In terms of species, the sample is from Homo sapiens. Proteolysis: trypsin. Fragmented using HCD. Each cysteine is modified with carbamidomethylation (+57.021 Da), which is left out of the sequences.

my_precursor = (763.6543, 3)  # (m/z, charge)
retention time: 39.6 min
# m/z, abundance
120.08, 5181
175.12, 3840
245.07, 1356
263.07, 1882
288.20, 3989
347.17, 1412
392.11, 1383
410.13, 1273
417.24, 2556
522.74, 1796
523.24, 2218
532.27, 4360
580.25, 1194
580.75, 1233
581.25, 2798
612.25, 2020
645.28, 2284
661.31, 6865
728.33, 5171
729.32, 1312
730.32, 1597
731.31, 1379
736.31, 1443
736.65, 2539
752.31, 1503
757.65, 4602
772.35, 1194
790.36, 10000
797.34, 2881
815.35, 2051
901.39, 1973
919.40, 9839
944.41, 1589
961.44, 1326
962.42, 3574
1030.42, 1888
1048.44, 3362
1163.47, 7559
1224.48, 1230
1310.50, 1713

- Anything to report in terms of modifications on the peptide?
  Yes, it is modified: oxidation on M9.

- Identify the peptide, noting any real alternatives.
  QPDKEFSFM[Oxidation]DEEEEDEIR
P(correct): 0.99

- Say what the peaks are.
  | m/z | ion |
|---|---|
| 790.36 | y6 |
| 919.40 | y7 |
| 1163.47 | y9 |
| 661.31 | y5 |
| 120.08 | F immonium |
| 728.33 | b6-NH3 |
| 757.65 | precursor-H2O 3+ |
| 532.27 | y4 |
| 288.20 | y2 |
| 175.12 | y1 |
| 962.42 | b8-NH3 |
| 1048.44 | y8 |
| 581.25 | b5-NH3 |
| 417.24 | y3 |
| 815.35 | b7-NH3 |
| 612.25 | b10-H2O 2+ |
| 901.39 | y7-H2O |
| 263.07 | int M[Oxidation]D |
| 1310.50 | y10 |
| 392.11 | int M[Oxidation]DE |
| 245.07 | int DE |
| 961.44 | b8-H2O |
| 410.13 | int FM[Oxidation]D |
| 1224.48 | b10-NH3 |
| 772.35 | y6-H2O |